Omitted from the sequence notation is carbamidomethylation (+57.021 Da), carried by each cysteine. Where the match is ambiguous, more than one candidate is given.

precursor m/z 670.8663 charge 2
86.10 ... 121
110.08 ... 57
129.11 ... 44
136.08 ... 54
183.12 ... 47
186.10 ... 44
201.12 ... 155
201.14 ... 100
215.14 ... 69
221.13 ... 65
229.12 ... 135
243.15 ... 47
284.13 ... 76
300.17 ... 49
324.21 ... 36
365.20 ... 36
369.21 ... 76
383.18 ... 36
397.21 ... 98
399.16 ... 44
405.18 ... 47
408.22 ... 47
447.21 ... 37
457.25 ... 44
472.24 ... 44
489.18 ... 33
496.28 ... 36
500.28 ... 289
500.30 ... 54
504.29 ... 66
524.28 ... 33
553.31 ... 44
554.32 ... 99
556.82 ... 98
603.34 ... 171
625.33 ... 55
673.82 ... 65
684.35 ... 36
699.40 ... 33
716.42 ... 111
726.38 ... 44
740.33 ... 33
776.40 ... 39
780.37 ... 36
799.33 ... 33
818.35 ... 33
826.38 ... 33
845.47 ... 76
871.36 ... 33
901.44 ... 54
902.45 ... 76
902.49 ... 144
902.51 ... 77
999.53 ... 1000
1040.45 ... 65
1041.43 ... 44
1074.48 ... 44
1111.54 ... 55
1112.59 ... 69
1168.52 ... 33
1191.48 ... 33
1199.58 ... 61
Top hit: EVLPGEIVEISR
Conf.: 0.99
Close rivals: nothing close
Molecular formula: C59H101N15O20; Calculated monoisotopic mass: 1339.7347 Da; Error: -12.4 ppm; Explained intensity: 47%; Cleavages seen: 7 of 11; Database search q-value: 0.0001; Measured neutral mass: 1339.718 Da
Fragment annotation: y9 999.53, y9^2 500.28, y5 603.34, a2 201.12, y8 902.49, y6 716.42, int(LPGE) 397.21, y10^2 556.82, y7 845.47, y4 504.29, b6 625.33, b5 496.28, y6-NH3 699.40

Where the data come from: In terms of species, the sample is from Homo sapiens. The protease used was trypsin. Spectra from TripleTOF 5600.